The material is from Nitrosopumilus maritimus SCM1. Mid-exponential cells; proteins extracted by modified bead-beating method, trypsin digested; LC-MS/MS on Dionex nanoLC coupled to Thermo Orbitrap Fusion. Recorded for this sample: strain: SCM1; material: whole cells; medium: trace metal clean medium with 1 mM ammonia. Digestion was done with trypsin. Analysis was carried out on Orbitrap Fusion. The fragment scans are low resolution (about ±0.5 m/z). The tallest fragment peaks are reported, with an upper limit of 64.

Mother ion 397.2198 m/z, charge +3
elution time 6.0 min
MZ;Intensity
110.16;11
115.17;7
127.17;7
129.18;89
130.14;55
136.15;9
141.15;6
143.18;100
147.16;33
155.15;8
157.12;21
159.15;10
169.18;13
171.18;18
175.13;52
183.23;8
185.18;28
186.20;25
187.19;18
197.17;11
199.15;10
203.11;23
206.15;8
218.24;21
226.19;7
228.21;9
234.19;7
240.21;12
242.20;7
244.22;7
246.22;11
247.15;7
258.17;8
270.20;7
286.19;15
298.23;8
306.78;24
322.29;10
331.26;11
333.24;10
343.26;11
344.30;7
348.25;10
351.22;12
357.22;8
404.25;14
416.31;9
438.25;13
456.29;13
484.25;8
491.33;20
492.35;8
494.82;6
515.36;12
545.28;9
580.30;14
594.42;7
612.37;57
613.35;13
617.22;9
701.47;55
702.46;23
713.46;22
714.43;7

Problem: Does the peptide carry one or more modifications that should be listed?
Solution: No modifications to list.

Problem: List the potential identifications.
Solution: DSTGKPLSASVK
Est. probability: 0.99

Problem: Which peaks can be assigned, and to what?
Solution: 129.18 (y1-H2O+); 147.16 (y1+); 175.13 (a2+); 203.11 (b2+); 228.21 (y2-H2O+); 246.22 (y2+); 286.19 (b3-H2O+); 333.24 (y3+); 351.22 (y7++); 404.25 (y4+); 491.33 (y5+); 492.35 (y5+ M+1); 701.47 (y7+); 702.46 (y7+ M+1)

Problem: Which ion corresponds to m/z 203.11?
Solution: Ion: b2+. m/z: 203.11. Corresponds to the first 2 residues (DS), charge 1+.

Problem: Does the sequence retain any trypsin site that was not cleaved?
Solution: None.

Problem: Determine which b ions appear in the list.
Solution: b2.